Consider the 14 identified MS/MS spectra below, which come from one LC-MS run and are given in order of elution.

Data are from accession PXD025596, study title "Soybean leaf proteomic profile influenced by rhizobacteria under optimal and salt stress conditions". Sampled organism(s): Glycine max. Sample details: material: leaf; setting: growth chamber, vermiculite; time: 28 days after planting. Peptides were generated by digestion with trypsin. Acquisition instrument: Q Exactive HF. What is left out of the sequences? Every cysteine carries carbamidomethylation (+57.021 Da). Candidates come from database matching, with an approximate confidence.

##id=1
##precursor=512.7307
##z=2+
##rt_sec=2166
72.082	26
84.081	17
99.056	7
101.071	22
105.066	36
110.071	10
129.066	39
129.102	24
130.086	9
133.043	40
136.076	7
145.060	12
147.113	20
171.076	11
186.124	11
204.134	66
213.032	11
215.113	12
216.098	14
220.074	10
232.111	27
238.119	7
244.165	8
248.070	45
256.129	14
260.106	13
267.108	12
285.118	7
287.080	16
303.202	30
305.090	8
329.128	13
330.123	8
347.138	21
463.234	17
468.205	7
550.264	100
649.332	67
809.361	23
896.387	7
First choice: AGSCVSCVGK (prob. 99%)
Monoisotopic mass: 1023.4478 Da
Measured neutral mass: 1023.447 Da
Peak assignments: 72.082 is Imm-V; 84.081 is Imm-K-NH3; 101.071 is a2; 129.066 is b2; 129.102 is y1-H2O; 130.086 is y1-NH3; 133.043 is Imm-C(cam); 145.060 is internal GS; 147.113 is y1; 186.124 is y2-H2O; 204.134 is y2; 216.098 is b3; 220.074 is internal SC-CO; 232.111 is internal CV-CO; 248.070 is internal SC; 260.106 is internal CV; 287.080 is internal GSC-H2O; 303.202 is y3; 305.090 is internal GSC; 329.128 is internal SCV-H2O; 347.138 is internal SCV; 463.234 is y4; 468.205 is y9-H2O^2; 550.264 is y5; 649.332 is y6; 809.361 is y7; 896.387 is y8

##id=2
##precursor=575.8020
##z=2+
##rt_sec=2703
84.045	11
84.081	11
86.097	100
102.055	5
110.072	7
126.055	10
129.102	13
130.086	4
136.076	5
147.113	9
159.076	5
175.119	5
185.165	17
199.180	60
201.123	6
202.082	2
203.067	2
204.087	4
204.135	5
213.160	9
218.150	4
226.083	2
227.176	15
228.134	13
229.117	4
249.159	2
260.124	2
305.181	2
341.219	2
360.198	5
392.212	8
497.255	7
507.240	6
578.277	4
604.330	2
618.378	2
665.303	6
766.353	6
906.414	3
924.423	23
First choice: LISATSADSTGK (prob. 99%)
Monoisotopic mass: 1149.5877 Da
Measured neutral mass: 1149.589 Da
Peak assignments: 84.081 is Imm-K-NH3; 86.097 is Imm-L/I; 129.102 is y1-H2O; 130.086 is y1-NH3; 147.113 is y1; 159.076 is internal SA; 199.180 is a2; 201.123 is internal IS; 203.067 is internal DS; 204.135 is y2; 227.176 is b2; 260.124 is internal SAT; 305.181 is y3; 392.212 is y4; 507.240 is y5; 578.277 is y6; 665.303 is y7; 766.353 is y8; 906.414 is y10-H2O; 924.423 is y10

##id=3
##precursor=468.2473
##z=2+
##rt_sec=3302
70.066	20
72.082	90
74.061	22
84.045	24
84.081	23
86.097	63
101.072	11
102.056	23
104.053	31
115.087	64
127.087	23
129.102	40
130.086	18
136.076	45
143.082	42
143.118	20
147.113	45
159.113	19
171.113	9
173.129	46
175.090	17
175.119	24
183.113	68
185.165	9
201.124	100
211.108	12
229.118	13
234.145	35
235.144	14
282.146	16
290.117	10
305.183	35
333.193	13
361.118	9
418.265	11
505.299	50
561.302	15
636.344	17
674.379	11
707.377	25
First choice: EVAMSIASK (prob. 99%)
Monoisotopic mass: 934.4794 Da
Measured neutral mass: 934.480 Da
Peak assignments: 72.082 is Imm-V; 84.045 is Imm-E-H2O; 84.081 is Imm-K-NH3; 86.097 is Imm-L/I; 102.056 is a1; 104.053 is Imm-M; 129.102 is y1-H2O; 130.086 is y1-NH3; 143.118 is internal VA-CO; 147.113 is y1; 171.113 is internal VA; 201.124 is a2; 211.108 is b2-H2O; 229.118 is b2; 234.145 is y2; 282.146 is b3-H2O; 290.117 is internal AMS; 305.183 is y3; 418.265 is y4; 505.299 is y5; 636.344 is y6; 707.377 is y7

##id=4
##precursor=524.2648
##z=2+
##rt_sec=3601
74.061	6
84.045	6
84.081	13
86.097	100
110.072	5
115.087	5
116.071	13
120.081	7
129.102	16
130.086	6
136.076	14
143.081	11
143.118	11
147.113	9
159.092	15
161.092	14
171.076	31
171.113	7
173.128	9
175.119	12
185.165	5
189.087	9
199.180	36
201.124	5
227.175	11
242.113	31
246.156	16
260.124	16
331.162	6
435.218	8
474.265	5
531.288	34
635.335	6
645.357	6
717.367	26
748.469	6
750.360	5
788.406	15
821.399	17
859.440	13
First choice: STAAWGVEAR (prob. 99%)
Monoisotopic mass: 1046.5145 Da
Measured neutral mass: 1046.515 Da
Peak assignments: 74.061 is Imm-T; 84.045 is Imm-E-H2O; 115.087 is internal AA-CO; 143.081 is internal AA; 159.092 is Imm-W; 161.092 is a2; 171.076 is b2-H2O; 175.119 is y1; 189.087 is b2; 242.113 is b3-H2O; 246.156 is y2; 260.124 is b3; 331.162 is b4; 474.265 is y4; 531.288 is y5; 717.367 is y6; 788.406 is y7; 859.440 is y8

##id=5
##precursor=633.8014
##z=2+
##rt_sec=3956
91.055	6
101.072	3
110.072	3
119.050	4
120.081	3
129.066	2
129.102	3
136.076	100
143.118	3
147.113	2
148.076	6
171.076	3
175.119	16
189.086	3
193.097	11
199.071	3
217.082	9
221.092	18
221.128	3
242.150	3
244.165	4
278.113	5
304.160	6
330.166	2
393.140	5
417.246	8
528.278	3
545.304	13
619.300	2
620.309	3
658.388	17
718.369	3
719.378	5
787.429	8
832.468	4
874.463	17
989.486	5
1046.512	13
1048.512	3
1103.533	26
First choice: YGGDSELQLER (prob. 99%)
Monoisotopic mass: 1265.5888 Da
Measured neutral mass: 1265.588 Da
Peak assignments: 101.072 is Imm-Q; 136.076 is Imm-Y; 175.119 is y1; 189.086 is internal SE-CO; 193.097 is a2; 199.071 is internal SE-H2O; 217.082 is internal SE; 221.092 is b2; 242.150 is internal LQ; 278.113 is b3; 304.160 is y2; 330.166 is internal SEL; 393.140 is b4; 417.246 is y3; 528.278 is y4-NH3; 545.304 is y4; 658.388 is y5; 787.429 is y6; 874.463 is y7; 989.486 is y8; 1046.512 is y9; 1103.533 is y10

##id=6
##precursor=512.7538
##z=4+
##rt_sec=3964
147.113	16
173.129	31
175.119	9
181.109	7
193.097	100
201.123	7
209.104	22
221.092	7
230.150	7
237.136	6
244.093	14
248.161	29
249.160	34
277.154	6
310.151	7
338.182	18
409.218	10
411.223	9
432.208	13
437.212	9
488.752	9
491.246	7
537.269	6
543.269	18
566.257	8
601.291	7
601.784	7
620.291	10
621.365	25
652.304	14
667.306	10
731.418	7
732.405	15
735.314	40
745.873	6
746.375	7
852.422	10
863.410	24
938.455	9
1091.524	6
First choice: GYTVHATVQDIKDENETK (prob. 99%)
Monoisotopic mass: 2046.9858 Da
Measured neutral mass: 2046.986 Da
Peak assignments: 147.113 is y1; 173.129 is internal TV-CO; 181.109 is internal HA-CO; 193.097 is a2; 201.123 is internal TV; 209.104 is internal HA; 221.092 is b2; 230.150 is y2-H2O; 237.136 is internal VH; 248.161 is y2; 310.151 is internal HAT; 338.182 is internal TVH; 409.218 is internal TVHA; 432.208 is y7^2; 488.752 is y8^2; 491.246 is y4; 543.269 is y14^3; 601.291 is y10-H2O^2; 601.784 is y10-NH3^2; 620.291 is y5; 735.314 is y6; 745.873 is y13^2; 746.375 is y13^2 M+1; 863.410 is y7; 1091.524 is y9
Likely interfering peptide: AGDESHSALTEFDR/3 at m/z 512.23, with 175.119 is y1; 244.093 is b3; 437.212 is y3; 566.257 is y4; 667.306 is y5; 938.455 is y8

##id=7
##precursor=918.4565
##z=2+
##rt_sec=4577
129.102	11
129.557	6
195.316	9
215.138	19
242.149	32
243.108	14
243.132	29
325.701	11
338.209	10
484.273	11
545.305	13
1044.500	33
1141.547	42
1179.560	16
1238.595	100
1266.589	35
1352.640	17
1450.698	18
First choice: ELLQNPPPSEADVEAAR (prob. 90%)
Monoisotopic mass: 1834.9061 Da
Measured neutral mass: 1834.898 Da
Peak assignments: 215.138 is a2; 242.149 is internal LQ; 243.108 is internal QN; 243.132 is b2; 338.209 is b3-H2O; 484.273 is b4; 545.305 is y5; 1044.500 is y10; 1141.547 is y11; 1238.595 is y12; 1352.640 is y13

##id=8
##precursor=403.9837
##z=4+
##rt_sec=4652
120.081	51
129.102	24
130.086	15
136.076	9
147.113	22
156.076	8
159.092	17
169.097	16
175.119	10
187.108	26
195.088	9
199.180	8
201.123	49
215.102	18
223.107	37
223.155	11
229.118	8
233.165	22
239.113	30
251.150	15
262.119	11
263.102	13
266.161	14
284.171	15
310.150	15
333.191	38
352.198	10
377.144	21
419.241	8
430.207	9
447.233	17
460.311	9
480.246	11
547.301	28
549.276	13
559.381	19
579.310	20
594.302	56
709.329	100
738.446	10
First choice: ATHIITTHIDILHK (prob. 90%)
Monoisotopic mass: 1611.9097 Da
Measured neutral mass: 1611.906 Da
Peak assignments: 129.102 is y1-H2O; 130.086 is y1-NH3; 147.113 is y1; 266.161 is y2-H2O; 284.171 is y2; 310.150 is b3; 738.446 is y6

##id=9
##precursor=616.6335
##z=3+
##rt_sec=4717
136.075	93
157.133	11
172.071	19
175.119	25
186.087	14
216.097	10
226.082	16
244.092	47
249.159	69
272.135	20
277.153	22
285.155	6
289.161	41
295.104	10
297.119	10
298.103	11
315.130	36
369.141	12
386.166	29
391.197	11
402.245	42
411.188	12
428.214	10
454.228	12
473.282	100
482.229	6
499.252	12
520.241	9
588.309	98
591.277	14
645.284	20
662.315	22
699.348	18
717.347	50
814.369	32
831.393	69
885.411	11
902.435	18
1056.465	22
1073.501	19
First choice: YLNEAALGNANEDAINR (prob. 99%)
Monoisotopic mass: 1846.8810 Da
Measured neutral mass: 1846.879 Da
Peak assignments: 136.075 is Imm-Y; 172.071 is internal GN; 175.119 is y1; 186.087 is internal NA; 216.097 is internal NE-CO; 226.082 is internal NE-H2O; 244.092 is internal NE; 249.159 is a2; 272.135 is y2-NH3; 277.153 is b2; 285.155 is internal LGN; 289.161 is y2; 297.119 is internal NEA-H2O; 315.130 is internal NEA; 386.166 is internal NEAA; 391.197 is b3; 402.245 is y3; 428.214 is internal LNEA; 473.282 is y4; 520.241 is b4; 588.309 is y5; 591.277 is b5; 645.284 is b6-NH3; 662.315 is b6; 699.348 is y6-H2O; 717.347 is y6; 814.369 is y7-NH3; 831.393 is y7; 885.411 is y8-NH3; 902.435 is y8; 1056.465 is y10-NH3; 1073.501 is y10

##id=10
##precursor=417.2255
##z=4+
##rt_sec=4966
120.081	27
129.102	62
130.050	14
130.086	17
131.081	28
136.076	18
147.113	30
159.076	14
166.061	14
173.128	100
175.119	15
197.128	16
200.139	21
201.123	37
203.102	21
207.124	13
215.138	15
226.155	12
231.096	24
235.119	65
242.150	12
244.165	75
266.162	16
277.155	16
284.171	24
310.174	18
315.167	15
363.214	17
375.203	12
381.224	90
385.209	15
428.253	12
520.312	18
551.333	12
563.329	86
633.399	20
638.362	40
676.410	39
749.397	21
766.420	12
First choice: AKDLETEIQSGLPHK (prob. 99%)
Monoisotopic mass: 1664.8733 Da
Measured neutral mass: 1664.873 Da
Peak assignments: 129.102 is y1-H2O; 130.086 is y1-NH3; 147.113 is y1; 200.139 is b2; 266.162 is y2-H2O; 284.171 is y2; 315.167 is b3; 363.214 is y3-H2O; 375.203 is y7-NH3^2; 381.224 is y3; 428.253 is b4; 551.333 is y5; 638.362 is y6; 749.397 is y7-NH3; 766.420 is y7

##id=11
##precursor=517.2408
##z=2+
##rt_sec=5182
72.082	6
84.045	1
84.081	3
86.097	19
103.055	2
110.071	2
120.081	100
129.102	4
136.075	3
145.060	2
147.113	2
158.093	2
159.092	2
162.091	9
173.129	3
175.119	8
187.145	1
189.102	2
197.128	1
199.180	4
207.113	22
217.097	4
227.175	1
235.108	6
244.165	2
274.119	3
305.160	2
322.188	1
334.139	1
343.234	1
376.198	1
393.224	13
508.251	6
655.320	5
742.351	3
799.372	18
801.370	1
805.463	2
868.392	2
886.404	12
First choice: FSGSFDAFR (prob. 99%)
Monoisotopic mass: 1032.4665 Da
Measured neutral mass: 1032.467 Da
Peak assignments: 120.081 is Imm-F; 145.060 is internal SG; 158.093 is y1-NH3; 175.119 is y1; 207.113 is a2; 217.097 is b2-H2O; 235.108 is b2; 274.119 is b3-H2O; 305.160 is y2-NH3; 322.188 is y2; 334.139 is internal FDA; 376.198 is y3-NH3; 393.224 is y3; 508.251 is y4; 655.320 is y5; 742.351 is y6; 799.372 is y7; 868.392 is y8-H2O; 886.404 is y8

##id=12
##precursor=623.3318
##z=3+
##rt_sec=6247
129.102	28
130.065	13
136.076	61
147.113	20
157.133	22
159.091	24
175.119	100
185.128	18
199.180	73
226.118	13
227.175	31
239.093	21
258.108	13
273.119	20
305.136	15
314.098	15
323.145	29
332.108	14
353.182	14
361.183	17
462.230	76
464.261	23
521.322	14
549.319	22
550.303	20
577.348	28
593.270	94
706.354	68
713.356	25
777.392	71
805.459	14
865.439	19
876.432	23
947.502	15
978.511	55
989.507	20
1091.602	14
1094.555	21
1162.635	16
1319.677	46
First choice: LLANHPQFGIALMTADR (prob. 99%)
Monoisotopic mass: 1866.9774 Da
Measured neutral mass: 1866.974 Da
Peak assignments: 157.133 is internal LA-CO; 175.119 is y1; 185.128 is internal LA; 199.180 is a2; 226.118 is internal PQ; 227.175 is b2; 273.119 is y2-NH3; 323.145 is internal ANH; 361.183 is y3; 462.230 is y4; 521.322 is a5; 549.319 is b5; 593.270 is y5; 706.354 is y6; 777.392 is y7; 947.502 is y9; 978.511 is b9; 1091.602 is b10; 1094.555 is y10; 1162.635 is b11; 1319.677 is y12

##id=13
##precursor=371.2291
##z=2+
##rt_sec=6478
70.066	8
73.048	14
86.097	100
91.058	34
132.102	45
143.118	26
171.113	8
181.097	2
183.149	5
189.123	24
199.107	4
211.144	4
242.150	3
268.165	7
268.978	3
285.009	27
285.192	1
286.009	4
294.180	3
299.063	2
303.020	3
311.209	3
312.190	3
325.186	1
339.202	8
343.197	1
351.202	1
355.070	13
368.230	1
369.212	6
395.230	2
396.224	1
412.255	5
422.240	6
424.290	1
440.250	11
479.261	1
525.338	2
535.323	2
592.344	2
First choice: TPLGALGL (prob. 99%)
Monoisotopic mass: 740.4432 Da
Measured neutral mass: 740.444 Da
Peak assignments: 70.066 is Imm-P; 86.097 is Imm-L/I; 132.102 is y1; 171.113 is a2; 181.097 is b2-H2O; 183.149 is internal PL-CO; 189.123 is y2; 199.107 is b2; 211.144 is internal PL; 242.150 is internal LGA; 268.165 is internal PLG; 294.180 is b3-H2O; 312.190 is b3; 339.202 is internal PLGA; 351.202 is b4-H2O; 369.212 is b4; 412.255 is a5; 422.240 is b5-H2O; 440.250 is b5; 535.323 is b6-H2O; 592.344 is b7-H2O

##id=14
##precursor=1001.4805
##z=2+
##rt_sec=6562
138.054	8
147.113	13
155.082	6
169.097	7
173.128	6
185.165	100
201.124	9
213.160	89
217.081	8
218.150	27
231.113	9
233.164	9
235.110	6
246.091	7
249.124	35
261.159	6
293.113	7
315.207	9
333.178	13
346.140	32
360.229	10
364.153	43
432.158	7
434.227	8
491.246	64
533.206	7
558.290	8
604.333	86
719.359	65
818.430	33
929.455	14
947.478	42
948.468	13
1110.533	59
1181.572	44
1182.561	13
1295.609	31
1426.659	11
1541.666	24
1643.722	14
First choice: VLFTDMNAYEVDLGTDAK (prob. 99%)
Monoisotopic mass: 2000.9401 Da
Measured neutral mass: 2000.946 Da
Peak assignments: 147.113 is y1; 185.165 is a2; 201.124 is y2-NH3; 213.160 is b2; 217.081 is internal TD; 218.150 is y2; 231.113 is internal FT-H2O; 233.164 is internal LF-CO; 235.110 is internal AY; 246.091 is internal MN; 249.124 is internal FT; 261.159 is internal LF; 293.113 is internal YE; 333.178 is y3; 346.140 is internal FTD-H2O; 360.229 is b3; 364.153 is internal FTD; 432.158 is internal DMNA; 434.227 is y4; 491.246 is y5; 558.290 is b5-H2O; 604.333 is y6; 719.359 is y7; 818.430 is y8; 929.455 is y9-H2O; 947.478 is y9; 1110.533 is y10; 1181.572 is y11; 1295.609 is y12; 1426.659 is y13; 1541.666 is y14